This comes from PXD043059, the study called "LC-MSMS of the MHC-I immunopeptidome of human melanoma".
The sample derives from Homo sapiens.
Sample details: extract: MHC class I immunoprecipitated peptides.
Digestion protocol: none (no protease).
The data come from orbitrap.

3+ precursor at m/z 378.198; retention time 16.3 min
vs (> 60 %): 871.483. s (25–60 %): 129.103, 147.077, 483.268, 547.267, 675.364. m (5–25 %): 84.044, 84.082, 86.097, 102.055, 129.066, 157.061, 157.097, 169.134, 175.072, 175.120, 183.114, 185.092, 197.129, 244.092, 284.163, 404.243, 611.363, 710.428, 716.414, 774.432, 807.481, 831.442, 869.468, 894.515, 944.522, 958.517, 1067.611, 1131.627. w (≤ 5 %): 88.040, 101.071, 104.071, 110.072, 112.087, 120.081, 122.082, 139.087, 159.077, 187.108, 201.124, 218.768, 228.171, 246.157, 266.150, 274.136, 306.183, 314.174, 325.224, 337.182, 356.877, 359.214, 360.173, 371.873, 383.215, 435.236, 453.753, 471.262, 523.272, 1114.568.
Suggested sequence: SSSPVKPM[Oxidation]QR
Reliability: almost certain, 99%
Modified residues: oxidation on M8
Chemical formula: C46H81N15O16S
Theoretical neutral mass: 1131.5706 Da
Share of listed intensity explained: 69%
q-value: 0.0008
Species: Homo sapiens
Precursor neutral mass: 1131.572 Da
Order not shown by the fragments: P7-Q9
Matched peaks: imm(Q-NH3) (84.04), imm(K-NH3) (84.08), imm(Q) (101.07), imm(R-NH3) (112.09), a2 (147.08), b2-H2O (157.06), internal SP-CO (157.10), internal PV-CO (169.13), b2 (175.07), y1 (175.12), internal SP (185.09), internal PV (197.13), internal VK (228.17), b3-H2O (244.09), internal SPV-H2O (266.15), y4++ (274.14), internal SPV (284.16), internal PVK (325.22), y4-CH4SO (483.27), y9++ (523.27), y4 (547.27), y5-CH4SO (611.36), y5 (675.36), y6-CH4SO (710.43), y6 (774.43), y7-CH4SO (807.48), y7 (871.48), y8-CH4SO (894.52), y8 (958.52)